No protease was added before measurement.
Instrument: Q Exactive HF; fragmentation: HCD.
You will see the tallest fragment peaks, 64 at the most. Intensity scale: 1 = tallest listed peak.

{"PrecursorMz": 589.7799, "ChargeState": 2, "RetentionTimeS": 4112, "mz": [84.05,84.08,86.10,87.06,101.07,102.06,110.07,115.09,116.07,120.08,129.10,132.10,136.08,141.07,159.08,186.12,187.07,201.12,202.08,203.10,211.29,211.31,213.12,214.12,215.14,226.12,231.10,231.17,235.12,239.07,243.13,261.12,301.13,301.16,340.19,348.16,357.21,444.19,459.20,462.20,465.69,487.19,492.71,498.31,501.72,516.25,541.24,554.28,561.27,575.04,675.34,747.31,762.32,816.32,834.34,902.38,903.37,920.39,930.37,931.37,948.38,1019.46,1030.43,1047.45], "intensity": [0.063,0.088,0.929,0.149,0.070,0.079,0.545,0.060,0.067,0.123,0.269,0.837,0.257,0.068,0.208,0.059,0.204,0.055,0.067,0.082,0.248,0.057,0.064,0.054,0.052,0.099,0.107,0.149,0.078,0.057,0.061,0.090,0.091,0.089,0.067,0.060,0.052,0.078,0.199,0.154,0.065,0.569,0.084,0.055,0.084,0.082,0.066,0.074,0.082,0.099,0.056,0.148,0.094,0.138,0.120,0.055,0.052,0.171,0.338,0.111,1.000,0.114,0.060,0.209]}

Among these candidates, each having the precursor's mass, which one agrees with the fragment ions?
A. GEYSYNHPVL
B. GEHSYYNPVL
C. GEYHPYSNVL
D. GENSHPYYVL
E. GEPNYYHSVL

GEYHPYSNVL, option C. Matches among the b and y ions: 6 for A, 6 for B, 9 for C, 6 for D and 6 for E.

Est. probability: 99%
Peak annotations: 948.38 = b8; 86.10 = immonium L/I; 132.10 = y1; 487.19 = b4; 110.07 = immonium H; 930.37 = b8-H2O; 136.08 = immonium Y; 1047.45 = b9; 159.08 = a2; 187.07 = b2; 459.20 = a4; 920.39 = a8; 462.20 = internal-PYSN; 87.06 = immonium N; 231.17 = y2; 747.31 = b6; 834.34 = b7; 1019.46 = a9; 931.37 = b8-NH3; 301.13 = internal-YH; 261.12 = internal-PY; 561.27 = y9^2; 102.06 = immonium E; 235.12 = internal-HP; 202.08 = internal-SN; 465.69 = b8-H2O^2; 84.05 = immonium E-H2O; 348.16 = internal-PYS; 1030.43 = b9-NH3; 186.12 = internal-NV-CO; 675.34 = y6-NH3; 214.12 = internal-NV